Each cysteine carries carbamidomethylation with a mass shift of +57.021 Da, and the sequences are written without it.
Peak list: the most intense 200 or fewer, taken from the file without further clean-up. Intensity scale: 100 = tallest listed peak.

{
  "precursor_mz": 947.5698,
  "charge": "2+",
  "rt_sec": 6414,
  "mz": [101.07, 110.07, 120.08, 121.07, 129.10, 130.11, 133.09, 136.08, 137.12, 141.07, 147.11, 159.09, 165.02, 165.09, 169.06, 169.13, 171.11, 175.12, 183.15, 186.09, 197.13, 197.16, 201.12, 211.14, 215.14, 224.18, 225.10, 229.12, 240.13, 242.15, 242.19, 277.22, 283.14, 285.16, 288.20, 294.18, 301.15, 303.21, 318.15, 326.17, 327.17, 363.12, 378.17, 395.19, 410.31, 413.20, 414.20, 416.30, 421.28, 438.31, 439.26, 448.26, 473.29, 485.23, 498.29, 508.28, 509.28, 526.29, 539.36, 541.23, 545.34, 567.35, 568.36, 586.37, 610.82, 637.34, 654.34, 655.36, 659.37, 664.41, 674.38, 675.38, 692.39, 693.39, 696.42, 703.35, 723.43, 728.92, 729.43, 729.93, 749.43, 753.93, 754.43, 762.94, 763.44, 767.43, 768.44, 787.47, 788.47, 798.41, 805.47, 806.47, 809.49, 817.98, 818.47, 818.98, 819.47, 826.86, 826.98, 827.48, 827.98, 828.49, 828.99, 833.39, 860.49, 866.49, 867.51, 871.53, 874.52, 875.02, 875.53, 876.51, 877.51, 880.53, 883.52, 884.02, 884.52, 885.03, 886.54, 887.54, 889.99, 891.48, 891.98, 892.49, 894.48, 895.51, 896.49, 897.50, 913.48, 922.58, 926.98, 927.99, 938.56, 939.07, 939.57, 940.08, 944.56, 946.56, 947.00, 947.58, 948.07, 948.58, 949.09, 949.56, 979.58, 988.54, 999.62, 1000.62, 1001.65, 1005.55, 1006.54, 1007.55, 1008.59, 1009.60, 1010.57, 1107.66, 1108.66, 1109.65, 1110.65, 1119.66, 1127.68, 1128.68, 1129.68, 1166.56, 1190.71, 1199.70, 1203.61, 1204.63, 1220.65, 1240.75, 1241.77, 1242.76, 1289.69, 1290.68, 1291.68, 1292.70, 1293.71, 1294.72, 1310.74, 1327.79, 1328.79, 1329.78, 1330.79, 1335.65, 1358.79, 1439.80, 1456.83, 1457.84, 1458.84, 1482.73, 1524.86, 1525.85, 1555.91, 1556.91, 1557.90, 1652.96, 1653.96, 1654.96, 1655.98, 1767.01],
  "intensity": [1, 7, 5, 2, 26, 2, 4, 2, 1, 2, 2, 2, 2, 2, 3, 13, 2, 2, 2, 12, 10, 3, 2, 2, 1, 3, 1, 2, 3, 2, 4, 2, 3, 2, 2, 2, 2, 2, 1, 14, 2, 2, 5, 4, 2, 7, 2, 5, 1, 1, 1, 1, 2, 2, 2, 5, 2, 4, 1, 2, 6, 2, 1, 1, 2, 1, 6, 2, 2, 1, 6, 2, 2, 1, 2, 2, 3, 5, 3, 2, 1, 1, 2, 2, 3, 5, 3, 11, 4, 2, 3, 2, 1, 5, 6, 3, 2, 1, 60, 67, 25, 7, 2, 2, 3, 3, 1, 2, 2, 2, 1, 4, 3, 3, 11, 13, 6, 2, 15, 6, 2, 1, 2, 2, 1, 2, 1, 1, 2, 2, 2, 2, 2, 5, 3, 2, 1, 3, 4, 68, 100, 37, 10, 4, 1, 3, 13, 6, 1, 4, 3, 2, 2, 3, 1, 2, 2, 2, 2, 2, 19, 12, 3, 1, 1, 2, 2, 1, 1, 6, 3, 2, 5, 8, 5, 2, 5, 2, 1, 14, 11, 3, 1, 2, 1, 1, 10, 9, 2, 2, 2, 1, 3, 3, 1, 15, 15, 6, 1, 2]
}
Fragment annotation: 147.11: y1; 303.21: y2; 416.30: y3; 545.34: y4; 674.38: y5; 787.47: y6; 886.54: y7; 999.62: y8; 1127.68: y9; 1240.75: y10; 1327.79: y11; 664.41: y11^2; 1456.83: y12; 728.92: y12^2; 1555.91: y13; 1652.96: y14; 826.98: y14^2; 883.52: y15^2; 242.19: b2; 438.31: b4; 567.35: b5; 874.52: b15^2; 129.10: y1-H2O; 1439.80: y12-NH3; 817.98: y14-H2O^2; 818.47: y14-NH3^2; 224.18: b2-H2O; 421.28: b4-NH3; 439.26: b8-H2O^2; 410.31: a4; 539.36: a5; 938.56: parent-H2O^2; 947.58: parent^2; 169.13: int. PV-CO; 183.15: int. LP-CO; 197.13: int. PV; 201.12: int. SI; 211.14: int. LP; 229.12: int. VE; 242.15: int. IQ; 326.17: int. PVE; 413.20: int. PVES; 526.29: int. PVESI; 654.34: int. PVESIQ; 101.07: immonium Q; 130.11: y1-H2O M+1; 327.17: int. PVE M+1; 414.20: int. PVES M+1; 568.36: b5 M+1; 675.38: y5 M+1; 788.47: y6 M+1; 818.98: y14-NH3^2 M+1; 827.48: y14^2 M+1; 827.98: y14^2 M+2; 828.49: y14^2 M+3; 875.02: b15^2 M+1; 875.53: b15^2 M+2; 884.02: y15^2 M+1; 884.52: y15^2 M+2; 885.03: y15^2 M+3; 887.54: y7 M+1; 948.07: parent^2 M+1; 948.58: parent^2 M+2; 949.09: parent^2 M+3; 1000.62: y8 M+1; 1128.68: y9 M+1; 1129.68: y9 M+2; 1328.79: y11 M+1; 1457.84: y12 M+1; 1458.84: y12 M+2; 1556.91: y13 M+1; 1653.96: y14 M+1; 1654.96: y14 M+2
Peptide: KLPVESIQIVLEELRK
ID confidence: very high, 99%
Mods: none
Intensity explained: 72%
From protein: Vacuolar protein-sorting-associated protein 25 (VPS25, Q9BRG1)
Protein's organism: Homo sapiens
Order taken from the database: none

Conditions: Sample source (organism): Homo sapiens. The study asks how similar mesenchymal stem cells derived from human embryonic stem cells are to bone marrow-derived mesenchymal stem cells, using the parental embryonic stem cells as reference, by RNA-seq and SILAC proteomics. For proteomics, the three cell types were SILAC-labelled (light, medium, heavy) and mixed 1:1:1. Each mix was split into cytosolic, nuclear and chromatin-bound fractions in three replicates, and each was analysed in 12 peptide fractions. Recorded for this sample: material: cultured cells; method: SILAC triplex (light, medium, heavy), Q Exactive HCD DDA; mixed cell types: embryonic stem cells, embryonic stem cell-derived MSC, bone marrow-derived MSC; extract: cytosolic protein fraction; fraction: 6. The sample was digested using trypsin. Fragmented by HCD.